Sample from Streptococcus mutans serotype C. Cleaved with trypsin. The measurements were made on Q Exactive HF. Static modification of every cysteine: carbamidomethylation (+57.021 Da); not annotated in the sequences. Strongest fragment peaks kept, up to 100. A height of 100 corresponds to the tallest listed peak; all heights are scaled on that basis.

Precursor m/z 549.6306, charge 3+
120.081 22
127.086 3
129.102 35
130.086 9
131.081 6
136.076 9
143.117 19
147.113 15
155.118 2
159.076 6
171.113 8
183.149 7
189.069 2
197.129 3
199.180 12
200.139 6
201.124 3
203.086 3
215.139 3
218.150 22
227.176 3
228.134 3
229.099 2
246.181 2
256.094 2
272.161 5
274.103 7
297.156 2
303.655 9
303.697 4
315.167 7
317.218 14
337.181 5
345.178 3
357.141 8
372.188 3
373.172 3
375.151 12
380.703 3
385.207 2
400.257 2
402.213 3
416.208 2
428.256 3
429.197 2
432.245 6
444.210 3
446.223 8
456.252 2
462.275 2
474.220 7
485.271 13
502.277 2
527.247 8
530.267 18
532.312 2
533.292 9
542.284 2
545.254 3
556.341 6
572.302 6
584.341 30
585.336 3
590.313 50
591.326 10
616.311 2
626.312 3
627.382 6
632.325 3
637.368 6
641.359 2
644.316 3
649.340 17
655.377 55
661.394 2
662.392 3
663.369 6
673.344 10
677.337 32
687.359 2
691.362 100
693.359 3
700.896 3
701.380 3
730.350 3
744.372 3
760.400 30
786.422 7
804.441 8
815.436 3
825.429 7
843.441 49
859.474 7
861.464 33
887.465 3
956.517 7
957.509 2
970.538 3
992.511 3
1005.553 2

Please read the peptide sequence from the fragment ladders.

Neutral precursor mass: 1645.870 Da, from m/z 549.6306 at charge 3+.

Start at 19.018 (water plus a proton) and follow the y series from the C-terminus:
y1 147.113: +128.095 = K
y2 218.150: +71.037 = A
y3 317.218: +99.068 = V
y4 432.245: +115.027 = D
y5 533.292: +101.047 = T
y6 590.313: +57.021 = G
y7 691.362: +101.049 = T
y8 804.441: +113.079 = L/I
y9 861.464: +57.023 = G
y10 992.511: +131.047 = M
From the final y ion to the whole peptide (MH+): 654.37 = a gap, not read here

b ladder from the N-terminus, baseline proton = 1.007:
b2 200.139: +199.132 = a gap, perhaps A + K
b3 315.167: +115.028 = D
b4 428.256: +113.089 = L/I
b5 485.271: +57.015 = G
b6 584.341: +99.070 = V
b7 655.377: +71.036 = A
b8 786.422: +131.045 = M
b9 843.441: +57.019 = G
b10 956.517: +113.076 = L/I

These steps get as far as (199.132 Da)DLGVAMGLTGTDVAK, leaving the gaps open. L = Leu or Ile.

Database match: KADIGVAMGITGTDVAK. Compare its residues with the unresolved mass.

Gap 199.132 -> KA (199.132)
Calculated mass 1645.871 Da; observed 1645.870 Da.

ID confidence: 99%
Fragment ions: y1-H2O = 129.102, y1-NH3 = 130.086, int. TG-CO = 131.081, int. IG-CO = 143.117, y1 = 147.113, int. TG = 159.076, int. IG = 171.113, int. MG = 189.069, int. IT-H2O = 197.129, b2 = 200.139, y2-NH3 = 201.124, int. AM = 203.086, int. IT = 215.139, y2 = 218.150, int. GVA = 228.134, int. GTD-H2O = 256.094, int. GIT = 272.161, int. GTD = 274.103, b3-H2O = 297.156, b3 = 315.167, y3 = 317.218, y7-H2O^2+ = 337.181, int. GTDV = 373.172, int. TGTD = 375.151, int. DIGV = 385.207, a4 = 400.257, b4 = 428.256, y4 = 432.245, b5 = 485.271, y5 = 533.292, a6 = 556.341, y6-H2O = 572.302, b6 = 584.341, y6 = 590.313, a7 = 627.382, b7-H2O = 637.368, b7 = 655.377, y7-H2O = 673.344, y7 = 691.362, b8 = 786.422, y8 = 804.441, b9-H2O = 825.429, b9 = 843.441, y9 = 861.464, b10 = 956.517, y10 = 992.511